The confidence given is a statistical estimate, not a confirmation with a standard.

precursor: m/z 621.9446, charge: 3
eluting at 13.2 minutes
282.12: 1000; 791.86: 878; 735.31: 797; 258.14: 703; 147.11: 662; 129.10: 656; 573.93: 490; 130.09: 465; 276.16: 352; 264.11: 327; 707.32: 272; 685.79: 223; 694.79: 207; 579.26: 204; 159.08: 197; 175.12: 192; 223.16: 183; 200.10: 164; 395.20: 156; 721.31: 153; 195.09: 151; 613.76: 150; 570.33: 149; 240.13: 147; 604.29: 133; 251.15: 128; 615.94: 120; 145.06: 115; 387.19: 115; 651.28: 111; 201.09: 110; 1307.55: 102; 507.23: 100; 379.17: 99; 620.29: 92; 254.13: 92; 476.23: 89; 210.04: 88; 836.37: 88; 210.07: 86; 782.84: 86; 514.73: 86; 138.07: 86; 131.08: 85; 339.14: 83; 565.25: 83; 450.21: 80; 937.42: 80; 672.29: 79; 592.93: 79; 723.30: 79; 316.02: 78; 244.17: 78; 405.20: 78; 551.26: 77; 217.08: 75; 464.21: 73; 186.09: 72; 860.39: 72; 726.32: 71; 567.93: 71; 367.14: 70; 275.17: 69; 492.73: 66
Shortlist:
* SGHISREC[Carbamidomethyl]TESGSAEEK: very high, 99%
Chemical formula: C72H118N24O32S
Calculated monoisotopic mass: 1862.8065 Da
Matched intensity: 81%
Bonds covered: 13 of 16
Species: Caenorhabditis elegans
Measured neutral mass: 1862.812 Da
Order not shown by the fragments: S5-C8
Fragment assignments: y1 at 147.11, y2 at 276.16, y3 at 405.20, y4 at 476.23, y6 at 620.29, y7 at 707.32, y8 at 836.37, y9 at 937.42, y13(2+) at 735.31, y14(2+) at 791.86, y15(2+) at 860.39, y15(3+) at 573.93, y16(3+) at 592.93, b2 at 145.06, b3 at 282.12, b4 at 395.20, b8(2+) at 464.21, b9(2+) at 514.73, b10(2+) at 579.26, b12(2+) at 651.28, b13(2+) at 694.79, y1-H2O at 129.10, y1-NH3 at 130.09, y2-H2O at 258.14, y3-H2O at 387.19, y13-H2O(2+) at 726.32, y14-H2O(2+) at 782.84, b3-H2O at 264.11, b11-H2O(2+) at 613.76, b13-H2O(2+) at 685.79, b14-H2O(2+) at 721.31, a3 at 254.13, p-H2O(3+) at 615.94, int(SA-CO) at 131.08, int(SA) at 159.08, int(GH) at 195.09, int(AE) at 201.09, int(ES) at 217.08, int(HI-CO) at 223.16, int(HI) at 251.15

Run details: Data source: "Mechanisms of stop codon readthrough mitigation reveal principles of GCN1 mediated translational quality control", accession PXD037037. Species listed for the study: Caenorhabditis elegans and Homo sapiens. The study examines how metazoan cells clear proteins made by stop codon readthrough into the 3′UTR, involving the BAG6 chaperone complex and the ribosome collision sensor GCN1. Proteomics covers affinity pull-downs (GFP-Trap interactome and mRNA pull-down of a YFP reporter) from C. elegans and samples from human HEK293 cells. The sample was digested using trypsin. The spectra come from Q Exactive HF, and fragmentation was by HCD.